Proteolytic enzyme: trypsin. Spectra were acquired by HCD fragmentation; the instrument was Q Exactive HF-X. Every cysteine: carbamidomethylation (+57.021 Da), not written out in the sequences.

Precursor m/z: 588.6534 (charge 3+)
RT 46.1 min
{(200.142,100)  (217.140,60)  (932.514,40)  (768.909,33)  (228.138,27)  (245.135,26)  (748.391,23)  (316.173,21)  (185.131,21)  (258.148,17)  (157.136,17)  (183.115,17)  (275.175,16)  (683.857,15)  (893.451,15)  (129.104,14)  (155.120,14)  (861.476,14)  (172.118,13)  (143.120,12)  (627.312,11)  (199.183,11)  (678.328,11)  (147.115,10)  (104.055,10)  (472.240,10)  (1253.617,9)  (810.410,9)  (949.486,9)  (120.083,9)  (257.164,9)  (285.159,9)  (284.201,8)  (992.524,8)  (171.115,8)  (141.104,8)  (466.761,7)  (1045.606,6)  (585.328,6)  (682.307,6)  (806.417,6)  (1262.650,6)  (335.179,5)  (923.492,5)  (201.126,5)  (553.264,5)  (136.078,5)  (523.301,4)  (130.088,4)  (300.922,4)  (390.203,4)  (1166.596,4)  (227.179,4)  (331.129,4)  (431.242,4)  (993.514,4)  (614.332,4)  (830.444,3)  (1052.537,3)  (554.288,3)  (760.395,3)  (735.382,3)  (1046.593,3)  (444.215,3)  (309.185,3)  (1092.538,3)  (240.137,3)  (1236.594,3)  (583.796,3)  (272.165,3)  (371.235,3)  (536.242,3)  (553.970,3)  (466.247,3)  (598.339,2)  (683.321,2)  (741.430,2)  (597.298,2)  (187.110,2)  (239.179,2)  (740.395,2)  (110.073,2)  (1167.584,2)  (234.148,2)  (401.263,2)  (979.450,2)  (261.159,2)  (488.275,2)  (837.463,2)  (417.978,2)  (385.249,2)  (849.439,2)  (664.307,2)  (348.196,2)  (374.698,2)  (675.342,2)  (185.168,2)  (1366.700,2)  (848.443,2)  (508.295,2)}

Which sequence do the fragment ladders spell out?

Precursor m/z 588.6534, charge 3+, neutral mass 1762.938 Da.

The y ladder begins at 19.018 (water plus a proton) and is read from the C-terminus:
y1 147.115: +128.097 = K
y2 275.175: +128.060 = Q
y3 390.203: +115.028 = D
y4 553.264: +163.061 = Y
y5 682.307: +129.043 = E
y6 810.410: +128.103 = K
y7 923.492: +113.082 = L/I
y8 1052.537: +129.045 = E
y10 1253.617: +201.080 = a gap that could be N + S
y11 1366.700: +113.083 = L/I
Taking the last y ion from MH+ leaves 397.25 = a gap (residues unknown)

b series from the N-terminal end, starting value H+ (1.007):
b2 228.138: +227.131 = a gap that could be A + R, or L/I + N, or Q + V
b3 285.159: +57.021 = G

Joining the ladders at b 285.159 and y 1366.700: 113.09 = L/I

What the steps support is <227.131>GLL<201.080>ELKEYDQK; they leave the rest open. I and L are not distinguished.

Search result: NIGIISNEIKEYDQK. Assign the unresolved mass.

NI accounts for the 227.131 gap (calc. 227.127).
SN accounts for the 201.080 gap (calc. 201.075).
Calculated mass 1762.910 Da; observed 1762.938 Da.

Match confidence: almost certain, 99%
Fragment ions: 129.104: y1-H2O | 130.088: y1-NH3 | 136.078: immonium Y | 147.115: y1 | 200.142: a2 | 228.138: b2 | 257.164: a3 | 258.148: y2-NH3 | 275.175: y2 | 285.159: b3 | 331.129: int(SNE) | 390.203: y3 | 444.215: int(ISNE) | 536.242: y4-NH3 | 553.264: y4 | 583.796: y9 2+ | 627.312: y10 2+ | 664.307: y5-H2O | 675.342: y11-NH3 2+ | 682.307: y5 | 683.857: y11 2+ | 740.395: y12 2+ | 760.395: y13-NH3 2+ | 768.909: y13 2+ | 810.410: y6 | 923.492: y7 | 1052.537: y8 | 1236.594: y10-NH3 | 1253.617: y10 | 1366.700: y11
Apparently also in the isolation window: ALVSATEMLNK [z=2] - 185.131: b2 | 261.159: y2 | 284.201: b3 | 371.235: b4 | 735.382: y6 | 806.417: y7 | 893.451: y8 | 992.524: y9